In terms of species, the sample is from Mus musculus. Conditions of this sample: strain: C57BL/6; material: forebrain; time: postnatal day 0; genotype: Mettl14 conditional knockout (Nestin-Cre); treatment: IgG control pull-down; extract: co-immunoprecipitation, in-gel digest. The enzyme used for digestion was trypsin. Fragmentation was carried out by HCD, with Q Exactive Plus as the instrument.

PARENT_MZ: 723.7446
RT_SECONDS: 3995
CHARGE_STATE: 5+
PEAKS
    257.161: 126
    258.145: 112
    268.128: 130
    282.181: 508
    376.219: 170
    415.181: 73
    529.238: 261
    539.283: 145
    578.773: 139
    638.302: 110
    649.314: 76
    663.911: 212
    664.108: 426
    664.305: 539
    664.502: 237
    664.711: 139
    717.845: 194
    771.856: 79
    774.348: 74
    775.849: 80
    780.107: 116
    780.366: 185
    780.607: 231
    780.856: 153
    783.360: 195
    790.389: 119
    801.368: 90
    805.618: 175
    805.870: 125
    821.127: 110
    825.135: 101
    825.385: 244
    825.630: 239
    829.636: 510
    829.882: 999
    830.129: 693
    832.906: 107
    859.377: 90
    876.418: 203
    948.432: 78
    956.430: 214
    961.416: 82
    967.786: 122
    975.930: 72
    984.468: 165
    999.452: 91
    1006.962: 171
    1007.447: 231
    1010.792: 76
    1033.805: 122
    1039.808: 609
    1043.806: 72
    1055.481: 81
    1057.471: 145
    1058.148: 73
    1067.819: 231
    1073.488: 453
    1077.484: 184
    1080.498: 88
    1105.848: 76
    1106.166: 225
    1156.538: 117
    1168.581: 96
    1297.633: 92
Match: LSVPTSEWQRGDVFTC(cam)SVMHEALH(cam)NHYTQK (moderate, 80%) / LSVPTSEWQRGDVFTC(cam)SVMHEALHNH(cam)YTQK (very weak, 10%)
The doubt is over which residue is modified.
Neutral mass: 3613.687 Da
Explained peaks for the first candidate:
1039.808	y25^3+
664.305	y27^5+ iso2
282.181	b3-H2O
1073.488	y26^3+
664.108	y27^5+ iso1
664.502	y27^5+ iso3
956.430	y15^2+
663.911	y27^5+
876.418	y14^2+
783.360	y12^2+
717.845	y11^2+
1006.962	y16^2+
376.219	y3
984.468	y7
539.283	y4
257.161	y2-H2O
967.786	y23^3+
790.389	y6
258.145	y2-NH3
832.906	y13^2+
1168.581	y9
1297.633	y10
1080.498	y17^2+
649.314	y10^2+
1105.848	y27^3+
1010.792	y24^3+
774.348	y12-H2O^2+
415.181	internal-PTSE